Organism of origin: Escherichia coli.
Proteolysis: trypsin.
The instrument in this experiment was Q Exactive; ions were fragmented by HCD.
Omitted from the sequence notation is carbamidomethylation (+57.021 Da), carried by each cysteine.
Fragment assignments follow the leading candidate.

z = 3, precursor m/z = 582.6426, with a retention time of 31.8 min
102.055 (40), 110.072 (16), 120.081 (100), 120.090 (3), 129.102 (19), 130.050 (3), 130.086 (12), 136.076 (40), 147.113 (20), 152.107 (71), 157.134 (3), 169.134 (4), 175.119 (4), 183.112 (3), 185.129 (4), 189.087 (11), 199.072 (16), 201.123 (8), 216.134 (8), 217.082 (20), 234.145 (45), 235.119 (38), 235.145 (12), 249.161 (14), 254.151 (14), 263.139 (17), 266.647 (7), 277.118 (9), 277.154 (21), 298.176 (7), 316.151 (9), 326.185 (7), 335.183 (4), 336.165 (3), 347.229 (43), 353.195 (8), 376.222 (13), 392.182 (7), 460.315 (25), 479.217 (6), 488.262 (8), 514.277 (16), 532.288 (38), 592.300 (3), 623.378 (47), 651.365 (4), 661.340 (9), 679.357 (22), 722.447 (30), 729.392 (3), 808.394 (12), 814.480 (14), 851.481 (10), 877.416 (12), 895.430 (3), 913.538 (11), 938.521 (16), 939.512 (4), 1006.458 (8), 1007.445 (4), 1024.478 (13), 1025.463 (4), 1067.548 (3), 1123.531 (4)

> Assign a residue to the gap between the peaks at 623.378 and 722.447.
A difference of 99.069 is observed; it matches valine (V), residue mass 99.068.

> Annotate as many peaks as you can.
147.113: y(1), 234.145: y(2), 347.229: y(3), 460.315: y(4), 623.378: y(5), 722.447: y(6), 851.481: y(7), 938.521: y(8), 235.119: b(2), 336.165: b(3), 532.288: b(4), 266.647: b(4)(2+), 679.357: b(5), 808.394: b(6), 895.430: b(7), 1024.478: b(8), 1123.531: b(9), 129.102: y(1)-H2O, 130.086: y(1)-NH3, 216.134: y(2)-H2O, 514.277: b(4)-H2O, 661.340: b(5)-H2O, 877.416: b(7)-H2O, 1006.458: b(8)-H2O, 1007.445: b(8)-NH3, 651.365: a(5), 183.112: LS-H2O internal, 189.087: ES-CO internal, 199.072: ES-H2O internal, 201.123: LS internal, 217.082: ES internal, 235.145: VY-CO internal, 249.161: YI-CO internal, 263.139: VY internal, 277.118: FE internal, 277.154: YI internal, 298.176: TK(cr) internal, 316.151: SEV internal, 376.222: VYI internal, 392.182: EVY internal, 479.217: SEVY internal, 102.055: imm. E, 110.072: imm. H, 120.081: imm. F, 136.076: imm. Y

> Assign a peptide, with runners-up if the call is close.
PHTK(cr)FESEVYILSK, 0.90

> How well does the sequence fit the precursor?
Using the theoretical m/z of 582.6418, one obtains an error of +1.4 ppm.

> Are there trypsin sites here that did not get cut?
None present.

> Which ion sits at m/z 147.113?
m/z 147.113, ion y(1), the last residue (K), charge 1+.